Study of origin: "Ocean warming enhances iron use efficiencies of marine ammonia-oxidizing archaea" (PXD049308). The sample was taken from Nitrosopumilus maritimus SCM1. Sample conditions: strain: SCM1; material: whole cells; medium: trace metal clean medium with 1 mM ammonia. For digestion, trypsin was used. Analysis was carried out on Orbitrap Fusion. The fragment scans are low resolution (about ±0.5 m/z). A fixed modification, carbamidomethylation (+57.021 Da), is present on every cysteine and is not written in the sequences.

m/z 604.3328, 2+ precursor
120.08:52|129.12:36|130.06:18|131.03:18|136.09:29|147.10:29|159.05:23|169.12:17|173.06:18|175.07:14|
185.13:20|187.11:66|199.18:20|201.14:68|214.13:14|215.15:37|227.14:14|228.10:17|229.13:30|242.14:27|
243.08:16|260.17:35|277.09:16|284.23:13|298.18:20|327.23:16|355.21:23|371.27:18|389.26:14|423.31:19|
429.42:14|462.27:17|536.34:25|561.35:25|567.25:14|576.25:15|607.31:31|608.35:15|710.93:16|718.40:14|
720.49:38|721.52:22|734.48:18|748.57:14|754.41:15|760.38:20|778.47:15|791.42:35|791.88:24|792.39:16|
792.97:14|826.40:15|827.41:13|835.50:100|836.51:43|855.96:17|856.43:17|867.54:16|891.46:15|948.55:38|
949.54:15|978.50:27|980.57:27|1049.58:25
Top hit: SATIDIAFEIK
Estimated confidence: confident
Mods: none | Chemical formula: C55H90N12O18 | Error: +1.2 ppm | Protein match: Water stress and hypersensitive response domain-containing protein (Nmar_1703, A9A2S2) | Location: 64-74 | Protein's organism: Nitrosopumilus maritimus | Precursor neutral mass: 1206.651 Da | Residues the ladder does not order: S1-A2, E9-I10
Interpreted peaks: 835.50 = y7, 120.08 = Imm-F, 836.51 = y7 13C, 948.55 = y8, 720.49 = y6, 129.12 = y1-H2O, 260.17 = y2 or b3, 607.31 = y5, 147.10 = y1, 242.14 = b3-H2O, 536.34 = y4, 1049.58 = y9, 159.05 = b2, 355.21 = b4-H2O, 721.52 = y6 13C, 371.27 = y3-H2O, 131.03 = a2, 949.54 = y8 13C, 608.35 = y5 13C, 389.26 = y3